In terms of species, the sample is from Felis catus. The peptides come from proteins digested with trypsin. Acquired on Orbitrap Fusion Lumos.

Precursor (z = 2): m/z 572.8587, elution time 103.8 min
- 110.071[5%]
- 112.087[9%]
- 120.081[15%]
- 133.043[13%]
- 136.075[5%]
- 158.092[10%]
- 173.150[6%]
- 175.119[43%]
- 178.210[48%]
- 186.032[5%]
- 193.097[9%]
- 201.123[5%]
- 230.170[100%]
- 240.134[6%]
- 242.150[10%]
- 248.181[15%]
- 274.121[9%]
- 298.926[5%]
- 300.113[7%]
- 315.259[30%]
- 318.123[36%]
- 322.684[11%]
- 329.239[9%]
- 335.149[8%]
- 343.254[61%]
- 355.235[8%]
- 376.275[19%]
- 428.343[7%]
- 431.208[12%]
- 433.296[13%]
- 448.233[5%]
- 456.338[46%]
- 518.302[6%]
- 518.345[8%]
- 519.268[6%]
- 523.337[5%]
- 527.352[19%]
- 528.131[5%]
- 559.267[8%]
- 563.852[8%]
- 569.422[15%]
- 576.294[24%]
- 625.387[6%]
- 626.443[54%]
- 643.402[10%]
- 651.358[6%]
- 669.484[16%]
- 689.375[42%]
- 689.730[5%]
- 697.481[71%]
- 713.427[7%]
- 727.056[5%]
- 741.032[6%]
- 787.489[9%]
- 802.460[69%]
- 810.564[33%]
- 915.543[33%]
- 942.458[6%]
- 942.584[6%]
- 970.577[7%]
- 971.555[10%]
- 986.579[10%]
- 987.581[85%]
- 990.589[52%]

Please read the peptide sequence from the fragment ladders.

The uncharged mass of the precursor at m/z 572.8587 (2+) is 1143.703 Da.

The y-ion series, read from the C-terminus, with a start of 19.018 (water plus a proton):
y1 175.119: +156.101 = R
y2 335.149: +160.030 = C(+57.02)
y3 448.233: +113.084 = L/I
y4 519.268: +71.035 = A
y5 576.294: +57.026 = G
y6 689.375: +113.081 = L/I
y7 802.460: +113.085 = L/I
Last y ion to whole peptide (MH+): 342.25 = L/I with the terminal +229.16

The b ions, taken from the N-terminus, build up from a proton (1.007):
b1 343.254: +342.247 = L/I with the terminal +229.16
b2 456.338: +113.084 = L/I
b3 569.422: +113.084 = L/I
b4 626.443: +57.021 = G
b5 697.481: +71.038 = A
b6 810.564: +113.083 = L/I
Last b ion to whole peptide (MH+, less water): 316.14 = a gap that could be C(+57.02) + R

Record: peptide [+229.1629]-LILGALC[+57.0215]R, matched; mass 1143.700 Da, calculated. The mass differences alone cannot distinguish L from I.

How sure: near certain, 99%
Annotated peaks:
- cleaved tag, 230.170
- b5, 697.481
- y7, 802.460
- b1, 343.254
- b4, 626.443
- b2, 456.338
- y1, 175.119
- y6, 689.375
- y2-NH3, 318.123
- b6, 810.564
- a1, 315.259
- y5, 576.294
- a5, 669.484
- b3, 569.422
- Imm-C(cam), 133.043
- y3-NH3, 431.208
- y1-NH3, 158.092
- internal LGA, 242.150
- Imm-R-NH3, 112.087
- internal LC[+57.0215], 274.121
- parent-H2O^2, 563.852
- y2, 335.149
- y5-NH3, 559.267
- internal ILGA, 355.235
- a2, 428.343
- y4, 519.268
- y3, 448.233